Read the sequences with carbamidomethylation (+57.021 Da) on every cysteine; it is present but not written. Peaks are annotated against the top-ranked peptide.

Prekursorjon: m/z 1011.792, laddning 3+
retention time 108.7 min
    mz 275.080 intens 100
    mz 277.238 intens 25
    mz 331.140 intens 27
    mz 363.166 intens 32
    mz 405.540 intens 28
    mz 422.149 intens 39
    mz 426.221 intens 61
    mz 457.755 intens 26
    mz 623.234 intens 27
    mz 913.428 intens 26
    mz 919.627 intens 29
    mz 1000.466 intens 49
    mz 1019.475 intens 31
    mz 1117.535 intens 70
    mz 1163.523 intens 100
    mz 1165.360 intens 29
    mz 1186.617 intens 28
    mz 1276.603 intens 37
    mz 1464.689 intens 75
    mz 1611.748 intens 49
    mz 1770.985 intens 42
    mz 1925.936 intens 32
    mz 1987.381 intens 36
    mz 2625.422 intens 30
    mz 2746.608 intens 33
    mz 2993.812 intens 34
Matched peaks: y3+ +HNR = 426.221, y7+ = 913.428, y8+ +S = 1000.466, y9+ +Y = 1163.523, y10+ +I = 1276.603, y12+ +ST = 1464.689, y13+ +F = 1611.748, y18++ = 1019.475, y20++ +PV = 1117.535, b2+ +NC = 275.080, b3+ +F = 422.149, internal FQS = 363.166
Candidate sequences:
#1 NCFQSYPVGGPSQFSTIYSLNMEHNR (confidence 0.90)
Theoretical neutral mass: 3032.3545 Da | Share of listed intensity explained: 61% | Cleavages seen: 11 of 25 | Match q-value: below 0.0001 | Protein match: Leucine-rich repeat protein SHOC-2 (shoc2, A0A8C4DJB7) | Residues: 341-366

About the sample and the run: This one is from Dicentrarchus labrax. Proteolysis was carried out with trypsin. Instrument of acquisition: Q Exactive.